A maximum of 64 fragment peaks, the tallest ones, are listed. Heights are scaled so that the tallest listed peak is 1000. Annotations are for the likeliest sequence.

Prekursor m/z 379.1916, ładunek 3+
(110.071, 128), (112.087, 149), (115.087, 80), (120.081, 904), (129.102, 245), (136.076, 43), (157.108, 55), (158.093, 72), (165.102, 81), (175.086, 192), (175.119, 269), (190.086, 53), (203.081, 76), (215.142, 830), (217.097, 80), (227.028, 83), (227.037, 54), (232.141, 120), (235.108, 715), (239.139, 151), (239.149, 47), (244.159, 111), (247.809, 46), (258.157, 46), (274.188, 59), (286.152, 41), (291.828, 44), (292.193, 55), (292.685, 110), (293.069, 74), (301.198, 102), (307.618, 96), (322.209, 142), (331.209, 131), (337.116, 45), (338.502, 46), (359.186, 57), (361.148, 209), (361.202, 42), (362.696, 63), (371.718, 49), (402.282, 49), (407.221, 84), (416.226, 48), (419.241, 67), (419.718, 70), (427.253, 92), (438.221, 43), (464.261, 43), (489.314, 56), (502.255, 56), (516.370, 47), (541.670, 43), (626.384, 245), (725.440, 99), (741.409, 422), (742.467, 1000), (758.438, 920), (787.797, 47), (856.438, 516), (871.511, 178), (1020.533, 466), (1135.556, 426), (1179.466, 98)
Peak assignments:
- y1 +R, 175.119
- y2 +G, 232.141
- y3 +V, 331.209
- y4^2 +R, 244.159
- y5^2 +R, 322.209
- y6 +D, 758.438
- y7^3 +D, 291.828
- y8 +F, 1020.533
- y1-H2O, 157.108
- y1-NH3, 158.093
- y5-NH3, 626.384
- y6-NH3, 741.409
- y7-NH3, 856.438
- y8-NH3^2, 502.255
- a2, 235.108
- precursor, 1135.556
- imm. R-NH3, 112.087
- imm. F, 120.081
Possible peptides:
#1 DFDDRRVGR [99%]
Formula: C46H74N18O16; Monoisotopic mass: 1134.5530 Da; Error: -0.0 ppm; Explained intensity: 52%; Cleavages seen: 8 of 8; Species: Homo sapiens; Residues whose order the peaks leave open: none

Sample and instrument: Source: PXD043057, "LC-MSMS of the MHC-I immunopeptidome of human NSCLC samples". Taxonomy: Homo sapiens. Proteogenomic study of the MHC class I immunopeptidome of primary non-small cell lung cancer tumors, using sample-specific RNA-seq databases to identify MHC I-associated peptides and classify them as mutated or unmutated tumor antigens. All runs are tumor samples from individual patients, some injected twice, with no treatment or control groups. Experimental condition: material: lung tumor tissue; clinical group: non-small cell lung carcinoma; extract: MHC class I immunoprecipitation (W6/32), eluted peptides. No protease was used to prepare these peptides. The measurements were made on orbitrap.